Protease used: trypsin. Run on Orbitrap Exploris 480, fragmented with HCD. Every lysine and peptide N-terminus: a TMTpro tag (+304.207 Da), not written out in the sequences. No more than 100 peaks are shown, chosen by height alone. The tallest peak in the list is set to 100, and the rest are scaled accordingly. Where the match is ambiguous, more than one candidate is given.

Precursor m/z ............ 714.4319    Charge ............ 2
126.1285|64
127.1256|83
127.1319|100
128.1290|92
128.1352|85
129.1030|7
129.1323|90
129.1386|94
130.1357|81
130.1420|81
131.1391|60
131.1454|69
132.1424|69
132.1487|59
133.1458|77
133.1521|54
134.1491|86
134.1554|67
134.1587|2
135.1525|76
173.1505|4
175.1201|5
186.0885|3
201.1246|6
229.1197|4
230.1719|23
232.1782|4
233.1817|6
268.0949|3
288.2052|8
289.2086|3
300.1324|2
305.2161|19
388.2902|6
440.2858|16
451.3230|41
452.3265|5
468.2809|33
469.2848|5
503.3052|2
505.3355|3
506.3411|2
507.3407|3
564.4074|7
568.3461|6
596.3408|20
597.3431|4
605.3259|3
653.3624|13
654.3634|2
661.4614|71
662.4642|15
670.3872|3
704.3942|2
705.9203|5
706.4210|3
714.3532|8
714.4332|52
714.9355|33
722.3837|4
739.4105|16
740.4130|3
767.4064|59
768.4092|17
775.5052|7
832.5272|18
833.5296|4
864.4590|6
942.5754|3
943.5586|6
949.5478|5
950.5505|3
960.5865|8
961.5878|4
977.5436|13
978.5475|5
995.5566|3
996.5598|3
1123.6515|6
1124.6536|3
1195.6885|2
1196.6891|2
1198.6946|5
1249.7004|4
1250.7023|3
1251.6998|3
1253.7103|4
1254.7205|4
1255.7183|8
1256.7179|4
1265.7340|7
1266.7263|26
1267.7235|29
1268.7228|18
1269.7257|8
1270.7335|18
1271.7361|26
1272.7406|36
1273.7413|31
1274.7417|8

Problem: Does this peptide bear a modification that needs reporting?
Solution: No modification to report.

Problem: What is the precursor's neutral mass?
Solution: From (m/z − 1.00728) × 2 we get 1426.849 Da.

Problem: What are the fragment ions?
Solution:
- reporter ion, 126.13
- reporter ion, 127.13
- reporter ion, 127.13
- reporter ion, 128.13
- reporter ion, 128.14
- reporter ion, 129.13
- reporter ion, 129.14
- reporter ion, 130.14
- reporter ion, 130.14
- reporter ion, 131.14
- reporter ion, 131.15
- reporter ion, 132.14
- reporter ion, 132.15
- reporter ion, 133.15
- reporter ion, 133.15
- reporter ion, 134.15
- reporter ion, 134.16
- reporter ion, 134.16
- reporter ion, 135.15
- internal-QG, 186.09
- internal-QGN, 300.13
- intact tag, 305.22
- a1, 440.29
- y1, 451.32
- y1 iso1, 452.33
- b1, 468.28
- b1 iso1, 469.28
- y2, 564.41
- a2, 568.35
- b2, 596.34
- b2 iso1, 597.34
- b3, 653.36
- b3 iso1, 654.36
- y3, 661.46
- y3 iso1, 662.46
- p-NH3++, 705.92
- p-NH3++ iso1, 706.42
- p++, 714.43
- p++ iso1, 714.94
- a4, 739.41
- a4 iso1, 740.41
- b4, 767.41
- b4 iso1, 768.41
- y4, 775.51
- y5, 832.53
- y5 iso1, 833.53
- b5, 864.46
- y6-NH3, 943.56
- a6, 949.55
- a6 iso1, 950.55
- y6, 960.59
- y6 iso1, 961.59
- b6, 977.54
- b6 iso1, 978.55

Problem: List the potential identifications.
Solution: YQGNPLK
How sure: 0.99

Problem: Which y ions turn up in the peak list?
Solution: y1, y2, y3, y4, y5 and y6.